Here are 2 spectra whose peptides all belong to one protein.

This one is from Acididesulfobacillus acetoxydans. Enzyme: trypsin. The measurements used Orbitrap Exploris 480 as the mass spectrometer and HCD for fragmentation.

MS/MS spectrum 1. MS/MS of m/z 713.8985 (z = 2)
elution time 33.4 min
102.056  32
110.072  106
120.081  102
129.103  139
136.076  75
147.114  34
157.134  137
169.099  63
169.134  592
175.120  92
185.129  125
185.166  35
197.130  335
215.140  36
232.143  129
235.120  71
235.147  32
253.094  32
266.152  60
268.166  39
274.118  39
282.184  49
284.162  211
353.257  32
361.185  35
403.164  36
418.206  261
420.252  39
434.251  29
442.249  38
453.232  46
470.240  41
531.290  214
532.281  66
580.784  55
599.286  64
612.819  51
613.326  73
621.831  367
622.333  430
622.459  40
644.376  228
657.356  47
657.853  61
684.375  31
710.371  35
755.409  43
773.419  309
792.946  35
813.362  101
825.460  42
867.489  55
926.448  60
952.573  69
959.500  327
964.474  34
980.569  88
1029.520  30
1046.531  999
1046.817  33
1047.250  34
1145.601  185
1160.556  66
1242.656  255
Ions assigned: 1046.53 [y9] | 169.13 [internal PV-CO] | 622.33 [y11²⁺ isotope] | 621.83 [y11²⁺] | 197.13 [internal PV] | 959.50 [y8] | 773.42 [y7] | 418.21 [y4] | 1242.66 [y11] | 644.38 [y6] | 531.29 [y5] | 284.16 [internal PVS] | 1145.60 [y10] | 157.13 [a2] | 232.14 [y2] | 185.13 [b2] | 175.12 [y1] | 613.33 [y11-H2O²⁺ isotope] | 599.29 [internal PVSWE] | 169.10 [internal AP] | 657.85 [y12²⁺ isotope] | 266.15 [internal PVS-H2O] | 612.82 [y11-H2O²⁺] | 282.18 [b3] | 657.36 [y12²⁺] | 755.41 [y7-H2O] | 470.24 [internal PVSW] | 268.17 [internal APV] | 274.12 [internal SW] | 403.16 [internal SWE] | 361.19 [y3] | 102.06 [E immonium]
Sequence: IAPVSWELLGEGR (probable, 90%)

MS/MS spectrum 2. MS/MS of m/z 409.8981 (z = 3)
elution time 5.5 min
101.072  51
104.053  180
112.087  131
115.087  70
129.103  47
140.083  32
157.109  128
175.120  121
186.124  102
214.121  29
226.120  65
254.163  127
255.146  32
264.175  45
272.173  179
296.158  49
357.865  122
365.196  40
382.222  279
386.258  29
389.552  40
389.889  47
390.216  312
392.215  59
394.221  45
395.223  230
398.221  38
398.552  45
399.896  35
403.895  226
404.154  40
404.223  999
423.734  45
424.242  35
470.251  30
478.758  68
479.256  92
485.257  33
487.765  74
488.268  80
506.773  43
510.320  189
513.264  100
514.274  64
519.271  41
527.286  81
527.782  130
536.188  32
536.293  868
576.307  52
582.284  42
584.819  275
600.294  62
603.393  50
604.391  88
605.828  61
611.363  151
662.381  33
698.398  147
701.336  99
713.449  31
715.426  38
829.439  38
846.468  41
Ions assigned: 404.22 [precursor-NH3³⁺] | 536.29 [y9²⁺] | 382.22 [b3] | 403.90 [precursor-H2O³⁺] | 510.32 [y4-NH3] | 104.05 [M immonium] | 272.17 [y2] | 611.36 [y5-NH3] | 698.40 [y6-NH3] | 112.09 [R-NH3 immonium] | 527.78 [y9-NH3²⁺] | 157.11 [y1-H2O] | 254.16 [b2] | 357.87 [y9³⁺] | 175.12 [y1] | 513.26 [b4] | 701.34 [b6] | 479.26 [y8-NH3²⁺] | 527.29 [b9²⁺] | 488.27 [y8²⁺ isotope] | 487.77 [y8²⁺] | 478.76 [b8²⁺] | 226.12 [internal PQ] | 600.29 [b5] | 101.07 [Q immonium] | 264.18 [y4²⁺] | 423.73 [y7²⁺] | 582.28 [b5-H2O] | 846.47 [y7] | 365.20 [b3-NH3] | 829.44 [y7-NH3] | 715.43 [y6] | 255.15 [y2-NH3] | 470.25 [b8-NH3²⁺]
Sequence: RPQMSTVRPR (secure, 99%)

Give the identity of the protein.
Electron transfer flavoprotein subunit alpha (DEACI_2542, A0A8S0WGG4).

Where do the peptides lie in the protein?
IAPVSWELLGEGR (120-132), RPQMSTVRPR (258-267).

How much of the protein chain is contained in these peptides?
23/439 residues (5%).